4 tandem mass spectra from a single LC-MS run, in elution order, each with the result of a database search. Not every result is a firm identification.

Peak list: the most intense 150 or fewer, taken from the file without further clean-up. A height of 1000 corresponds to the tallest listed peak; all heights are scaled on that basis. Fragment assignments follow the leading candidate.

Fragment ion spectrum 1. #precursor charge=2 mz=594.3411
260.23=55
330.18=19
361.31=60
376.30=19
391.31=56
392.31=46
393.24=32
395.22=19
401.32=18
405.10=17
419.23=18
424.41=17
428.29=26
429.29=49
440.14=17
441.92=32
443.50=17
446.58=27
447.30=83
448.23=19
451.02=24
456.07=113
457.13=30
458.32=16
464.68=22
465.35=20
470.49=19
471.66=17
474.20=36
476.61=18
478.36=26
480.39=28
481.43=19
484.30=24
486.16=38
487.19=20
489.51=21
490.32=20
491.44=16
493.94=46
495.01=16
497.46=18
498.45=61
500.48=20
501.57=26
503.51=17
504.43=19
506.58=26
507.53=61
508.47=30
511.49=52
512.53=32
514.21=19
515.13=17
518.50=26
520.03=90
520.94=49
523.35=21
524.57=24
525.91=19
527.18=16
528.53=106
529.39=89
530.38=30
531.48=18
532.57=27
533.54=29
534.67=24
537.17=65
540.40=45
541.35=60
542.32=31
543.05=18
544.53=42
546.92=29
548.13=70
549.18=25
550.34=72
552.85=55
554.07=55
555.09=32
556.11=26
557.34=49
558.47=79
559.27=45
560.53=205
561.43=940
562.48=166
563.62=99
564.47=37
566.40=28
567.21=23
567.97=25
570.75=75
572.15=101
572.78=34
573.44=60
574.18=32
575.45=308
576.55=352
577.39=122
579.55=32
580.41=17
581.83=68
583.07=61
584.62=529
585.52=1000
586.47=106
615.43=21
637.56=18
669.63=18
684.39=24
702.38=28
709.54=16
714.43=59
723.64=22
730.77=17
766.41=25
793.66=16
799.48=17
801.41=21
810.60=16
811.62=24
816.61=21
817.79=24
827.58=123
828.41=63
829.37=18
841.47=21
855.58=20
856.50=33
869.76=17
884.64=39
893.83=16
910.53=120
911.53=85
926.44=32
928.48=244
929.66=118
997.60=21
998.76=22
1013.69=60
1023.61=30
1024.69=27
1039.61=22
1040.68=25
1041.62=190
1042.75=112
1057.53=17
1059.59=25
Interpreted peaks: 260.23 -> y2 | 361.31 -> y3 | 573.44 -> y5 | 615.43 -> b6 | 714.43 -> b7 | 827.58 -> b8 | 928.48 -> b9 | 1041.62 -> b10 | 528.53 -> y10-H2O^2 | 910.53 -> b9-H2O | 1023.61 -> b10-H2O | 585.52 -> parent-H2O^2 | 828.41 -> b8 iso1 | 1042.75 -> b10 iso1
Hits:
1. NSGAREVLTIK	confident
Mods: none | Precursor error: +0.6 ppm | Bond coverage: 5 of 10 | Protein's organism: Bacillus subtilis

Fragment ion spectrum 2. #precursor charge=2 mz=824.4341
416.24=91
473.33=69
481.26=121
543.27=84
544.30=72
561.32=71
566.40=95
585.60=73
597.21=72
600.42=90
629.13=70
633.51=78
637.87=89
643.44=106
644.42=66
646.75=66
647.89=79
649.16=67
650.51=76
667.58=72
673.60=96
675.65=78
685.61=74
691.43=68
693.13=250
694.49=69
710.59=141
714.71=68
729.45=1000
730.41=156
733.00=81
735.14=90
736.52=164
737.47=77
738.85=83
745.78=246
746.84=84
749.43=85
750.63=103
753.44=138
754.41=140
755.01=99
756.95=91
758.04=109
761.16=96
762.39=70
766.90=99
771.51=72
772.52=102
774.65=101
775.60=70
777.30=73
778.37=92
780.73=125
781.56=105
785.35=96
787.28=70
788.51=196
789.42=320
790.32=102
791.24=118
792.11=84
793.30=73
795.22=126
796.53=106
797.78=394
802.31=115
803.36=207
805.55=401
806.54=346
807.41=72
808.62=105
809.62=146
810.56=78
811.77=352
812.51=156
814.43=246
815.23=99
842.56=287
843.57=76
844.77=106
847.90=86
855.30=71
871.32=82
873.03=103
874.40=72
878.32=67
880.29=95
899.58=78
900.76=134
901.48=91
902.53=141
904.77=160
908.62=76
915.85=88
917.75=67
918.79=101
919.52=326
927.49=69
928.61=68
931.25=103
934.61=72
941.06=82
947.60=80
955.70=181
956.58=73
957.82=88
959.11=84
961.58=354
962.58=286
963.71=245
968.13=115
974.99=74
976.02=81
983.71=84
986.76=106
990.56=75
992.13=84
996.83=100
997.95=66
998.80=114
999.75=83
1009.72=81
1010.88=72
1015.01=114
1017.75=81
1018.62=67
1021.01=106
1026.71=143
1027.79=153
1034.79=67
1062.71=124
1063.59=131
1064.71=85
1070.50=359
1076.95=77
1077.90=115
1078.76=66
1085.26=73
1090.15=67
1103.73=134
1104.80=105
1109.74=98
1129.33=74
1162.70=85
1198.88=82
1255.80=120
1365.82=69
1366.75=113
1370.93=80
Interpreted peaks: 729.45 -> y7 | 842.56 -> y8 | 955.70 -> y9 | 1070.50 -> y10 | 1198.88 -> y12 | 1255.80 -> y13 | 693.13 -> b7 | 919.52 -> b9 | 901.48 -> b9-H2O | 730.41 -> y7 iso1 | 843.57 -> y8 iso1 | 956.58 -> y9 iso1
Hits:
1. (cam)-YGDGGADLLPLTGLTK	unlikely
2. YGD(cam)GGADLLPLTGLTK	unlikely
The fragments leave the site open.

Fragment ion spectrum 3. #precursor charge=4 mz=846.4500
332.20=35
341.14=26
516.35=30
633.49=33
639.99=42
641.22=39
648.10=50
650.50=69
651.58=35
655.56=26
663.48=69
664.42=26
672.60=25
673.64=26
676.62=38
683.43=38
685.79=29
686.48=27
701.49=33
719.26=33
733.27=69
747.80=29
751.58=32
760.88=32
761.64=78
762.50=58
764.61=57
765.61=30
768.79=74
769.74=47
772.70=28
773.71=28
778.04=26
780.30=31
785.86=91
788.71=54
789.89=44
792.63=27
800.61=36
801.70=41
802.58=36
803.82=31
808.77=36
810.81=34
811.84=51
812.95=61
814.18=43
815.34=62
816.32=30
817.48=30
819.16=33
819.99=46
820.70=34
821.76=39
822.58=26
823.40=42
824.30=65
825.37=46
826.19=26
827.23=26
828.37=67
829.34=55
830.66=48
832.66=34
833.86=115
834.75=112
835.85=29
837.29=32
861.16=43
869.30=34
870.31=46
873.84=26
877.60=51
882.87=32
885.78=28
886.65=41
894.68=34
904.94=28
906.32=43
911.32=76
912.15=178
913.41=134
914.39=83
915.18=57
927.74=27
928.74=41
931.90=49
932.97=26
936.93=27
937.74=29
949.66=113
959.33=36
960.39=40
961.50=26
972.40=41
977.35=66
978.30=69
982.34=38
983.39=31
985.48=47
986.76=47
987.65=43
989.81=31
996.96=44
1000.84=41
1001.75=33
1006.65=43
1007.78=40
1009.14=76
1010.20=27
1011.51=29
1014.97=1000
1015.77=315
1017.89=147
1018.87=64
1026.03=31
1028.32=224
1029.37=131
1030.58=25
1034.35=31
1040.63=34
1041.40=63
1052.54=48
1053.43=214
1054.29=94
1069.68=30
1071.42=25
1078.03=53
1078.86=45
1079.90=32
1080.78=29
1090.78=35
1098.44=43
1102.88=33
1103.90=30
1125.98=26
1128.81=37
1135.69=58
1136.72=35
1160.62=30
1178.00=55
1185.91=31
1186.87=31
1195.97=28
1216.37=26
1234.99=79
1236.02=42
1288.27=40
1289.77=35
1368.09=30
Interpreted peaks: 913.41 -> y18^2 | 1028.32 -> y20^2 | 1014.97 -> y30^3 | 650.50 -> b6 | 833.86 -> y16^2 or y24-H2O^3 | 651.58 -> b6 iso1
Hits:
1. LNIPVISAGM(ox)DTVTESAMAIAMARQGGLGIIHK as its M+1 isotope	likely
2. LNIPVISAGM(ox)DTVTESAMAIAMARQ(deam)GGLGIIHK	unlikely
A deamidated peptide is hard to tell from a heavier isotope of the unmodified one.
Protein's organism: Bacillus subtilis

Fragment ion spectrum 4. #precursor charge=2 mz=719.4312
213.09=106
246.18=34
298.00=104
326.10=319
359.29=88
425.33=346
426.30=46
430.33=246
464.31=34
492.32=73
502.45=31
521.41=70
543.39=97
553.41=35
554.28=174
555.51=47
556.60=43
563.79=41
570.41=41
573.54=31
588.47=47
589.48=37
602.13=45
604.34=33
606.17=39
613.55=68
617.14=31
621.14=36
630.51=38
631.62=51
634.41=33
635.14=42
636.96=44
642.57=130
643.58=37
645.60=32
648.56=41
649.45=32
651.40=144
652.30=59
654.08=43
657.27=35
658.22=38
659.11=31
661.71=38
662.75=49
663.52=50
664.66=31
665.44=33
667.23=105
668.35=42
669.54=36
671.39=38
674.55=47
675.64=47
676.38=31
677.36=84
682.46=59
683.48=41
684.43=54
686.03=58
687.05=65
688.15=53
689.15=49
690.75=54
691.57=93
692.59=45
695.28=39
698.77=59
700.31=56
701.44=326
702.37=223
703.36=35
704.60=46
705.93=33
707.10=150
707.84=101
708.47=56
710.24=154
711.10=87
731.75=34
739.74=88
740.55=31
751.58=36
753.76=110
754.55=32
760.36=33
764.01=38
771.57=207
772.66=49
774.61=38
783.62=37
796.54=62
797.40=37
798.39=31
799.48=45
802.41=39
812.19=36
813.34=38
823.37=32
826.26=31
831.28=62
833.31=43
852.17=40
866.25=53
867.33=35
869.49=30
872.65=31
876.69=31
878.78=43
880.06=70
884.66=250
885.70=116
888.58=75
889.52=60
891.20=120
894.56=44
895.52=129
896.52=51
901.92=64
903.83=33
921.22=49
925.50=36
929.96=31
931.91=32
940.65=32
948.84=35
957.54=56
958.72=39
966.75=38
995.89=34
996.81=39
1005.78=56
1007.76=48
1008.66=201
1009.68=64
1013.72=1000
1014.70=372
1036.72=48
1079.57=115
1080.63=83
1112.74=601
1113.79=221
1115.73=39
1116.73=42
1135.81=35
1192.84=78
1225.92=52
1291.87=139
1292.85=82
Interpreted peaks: 246.18 -> y2 | 359.29 -> y3 | 430.33 -> y4 | 543.39 -> y5 | 642.57 -> y6 | 771.57 -> y7 | 884.66 -> y8 | 1013.72 -> y9 | 1112.74 -> y10 | 1225.92 -> y11 | 213.09 -> b2 | 326.10 -> b3 | 425.33 -> b4 | 554.28 -> b5 | 796.54 -> b7 | 895.52 -> b8 | 1008.66 -> b9 | 1079.57 -> b10 | 1291.87 -> b12 | 426.30 -> b4 iso1 | 643.58 -> y6 iso1 | 772.66 -> y7 iso1 | 797.40 -> b7 iso1 | 885.70 -> y8 iso1 | 896.52 -> b8 iso1 | 1009.68 -> b9 iso1 | 1014.70 -> y9 iso1 | 1080.63 -> b10 iso1 | 1113.79 -> y10 iso1 | 1292.85 -> b12 iso1
Hits:
1. (+26)-DALVEIEVIALVK	probable
Mods: an acetaldehyde adduct on the N-terminus | Precursor error: -0.8 ppm | Bond coverage: 11 of 12 | Protein's organism: Bacillus subtilis

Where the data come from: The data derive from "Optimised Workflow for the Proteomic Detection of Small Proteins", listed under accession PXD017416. Taxon: Bacillus subtilis subsp. subtilis str. 168. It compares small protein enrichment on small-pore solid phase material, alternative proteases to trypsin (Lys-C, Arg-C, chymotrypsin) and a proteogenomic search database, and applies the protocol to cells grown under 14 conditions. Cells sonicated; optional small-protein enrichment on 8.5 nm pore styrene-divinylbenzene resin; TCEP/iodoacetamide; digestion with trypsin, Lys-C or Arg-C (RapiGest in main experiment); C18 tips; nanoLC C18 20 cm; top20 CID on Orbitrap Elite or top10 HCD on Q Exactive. Experimental condition: strain: 168 trp+; material: cells (intracellular proteins); extract: Lys-C digest; method: LTQ Orbitrap Elite, CID. Digest: trypsin. The technique used to fragment the peptides was CID. Expect fragment mass errors of up to 0.5 m/z.